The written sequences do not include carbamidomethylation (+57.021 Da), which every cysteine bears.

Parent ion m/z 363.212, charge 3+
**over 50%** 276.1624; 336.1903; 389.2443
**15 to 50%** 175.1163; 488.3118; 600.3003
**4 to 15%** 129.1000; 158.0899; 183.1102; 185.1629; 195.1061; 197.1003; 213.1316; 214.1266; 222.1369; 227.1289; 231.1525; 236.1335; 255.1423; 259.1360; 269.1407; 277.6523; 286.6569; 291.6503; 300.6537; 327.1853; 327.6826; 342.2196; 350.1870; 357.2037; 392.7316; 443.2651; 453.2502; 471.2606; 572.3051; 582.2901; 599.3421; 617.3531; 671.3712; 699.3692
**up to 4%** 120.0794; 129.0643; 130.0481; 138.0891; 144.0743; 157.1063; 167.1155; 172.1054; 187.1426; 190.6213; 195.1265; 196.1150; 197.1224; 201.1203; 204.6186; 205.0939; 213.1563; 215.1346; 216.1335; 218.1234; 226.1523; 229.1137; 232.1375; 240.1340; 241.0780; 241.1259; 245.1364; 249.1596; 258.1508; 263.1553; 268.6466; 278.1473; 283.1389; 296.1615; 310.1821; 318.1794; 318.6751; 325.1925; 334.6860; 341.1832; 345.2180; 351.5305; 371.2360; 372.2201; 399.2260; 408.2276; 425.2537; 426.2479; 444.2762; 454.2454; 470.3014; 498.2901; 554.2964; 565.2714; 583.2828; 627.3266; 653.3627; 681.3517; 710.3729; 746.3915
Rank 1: GRKEEVITR
Match confidence: very strong, 99%
Modified residues: none
Intensity explained: 66%
What each peak is: 157.1063 y_1-H2O; 158.0899 y_1-NH3; 175.1163 y_1; 185.1629 internal-VI-CO; 187.1426 internal-IT-CO; 195.1265 y_3++; 196.1150 b_2-H2O; 197.1003 b_2-NH3; 201.1203 internal-EV-CO; 213.1563 internal-VI; 214.1266 b_2; 215.1346 internal-IT; 227.1289 b_4-H2O++; 229.1137 internal-EV; 236.1335 b_4++; 258.1508 y_2-H2O; 259.1360 y_2-NH3; 276.1624 y_2; 291.6503 b_5-H2O++; 300.6537 b_5++; 325.1925 b_3-NH3; 341.1832 b_6-H2O++; 342.2196 b_3; 350.1870 b_6++; 357.2037 precursor-H2O+++; 371.2360 y_3-H2O; 372.2201 y_3-NH3; 389.2443 y_3; 443.2651 a_4; 453.2502 b_4-H2O; 470.3014 y_4-H2O; 471.2606 b_4; 488.3118 y_4; 572.3051 a_5; 582.2901 b_5-H2O; 599.3421 y_5-H2O; 600.3003 b_5; 617.3531 y_5; 671.3712 a_6; 681.3517 b_6-H2O; 699.3692 b_6; 746.3915 y_6

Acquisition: The biological source of the sample is Arabidopsis thaliana. Digest: trypsin. Acquisition: HCD on Orbitrap Exploris 480.